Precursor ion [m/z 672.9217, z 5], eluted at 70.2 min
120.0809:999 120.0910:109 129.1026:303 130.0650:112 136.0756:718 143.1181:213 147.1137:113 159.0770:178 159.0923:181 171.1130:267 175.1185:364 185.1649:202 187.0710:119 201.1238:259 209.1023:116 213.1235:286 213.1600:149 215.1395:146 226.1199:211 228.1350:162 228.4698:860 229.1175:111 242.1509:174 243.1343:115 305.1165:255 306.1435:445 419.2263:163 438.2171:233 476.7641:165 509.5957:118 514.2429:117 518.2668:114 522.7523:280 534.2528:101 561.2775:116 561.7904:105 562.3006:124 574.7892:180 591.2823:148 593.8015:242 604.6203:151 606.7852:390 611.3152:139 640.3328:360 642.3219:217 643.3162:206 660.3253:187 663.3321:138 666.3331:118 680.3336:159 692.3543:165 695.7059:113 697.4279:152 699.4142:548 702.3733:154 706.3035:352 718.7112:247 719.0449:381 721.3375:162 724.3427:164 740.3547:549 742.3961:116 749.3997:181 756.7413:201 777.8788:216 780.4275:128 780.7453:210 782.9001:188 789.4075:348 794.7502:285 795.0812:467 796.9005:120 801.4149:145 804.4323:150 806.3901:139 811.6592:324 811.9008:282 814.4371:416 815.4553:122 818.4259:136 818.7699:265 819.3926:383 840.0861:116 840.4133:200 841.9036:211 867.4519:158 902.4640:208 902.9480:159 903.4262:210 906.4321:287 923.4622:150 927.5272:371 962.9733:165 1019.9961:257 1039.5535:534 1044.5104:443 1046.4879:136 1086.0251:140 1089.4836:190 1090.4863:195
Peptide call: RQEEFEHKEEVLQELNMFPQLDDEATR
Est. probability: 0.90
Could also be: none
Chemical formula: C144H222N40O51S; Precursor mass error: -0.2 ppm; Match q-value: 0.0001; Organism: Homo sapiens; Measured neutral mass: 3359.572 Da; Residues whose order the peaks leave open: R1-V11, M17-F18, P19-Q20, D23-T26
Fragment annotation: imm(F) 120.08 | y1 175.12 | y9-NH3^2 514.24 | y9^2 522.75 | b8-NH3^2 534.25 | y5 591.28 | b14^3 604.62 | b15^3 642.32 | b16^3 680.33 | y6 706.30 | b11^2 721.34 | b12^2 777.88 | y7 819.39 | b13^2 841.90 | b14^2 906.43 | b15^2 962.97 | b16^2 1020.00 | y9 1044.51

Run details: Organism: Homo sapiens. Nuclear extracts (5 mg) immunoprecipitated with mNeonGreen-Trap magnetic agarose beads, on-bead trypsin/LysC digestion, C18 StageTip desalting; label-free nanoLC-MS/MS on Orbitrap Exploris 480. Sample details: strain: HEK-293T; material: nuclear extract; extract: mNeonGreen-Trap immunoprecipitation. Proteolysis was carried out with trypsin. MS/MS on Orbitrap Exploris 480, fragmentation by HCD.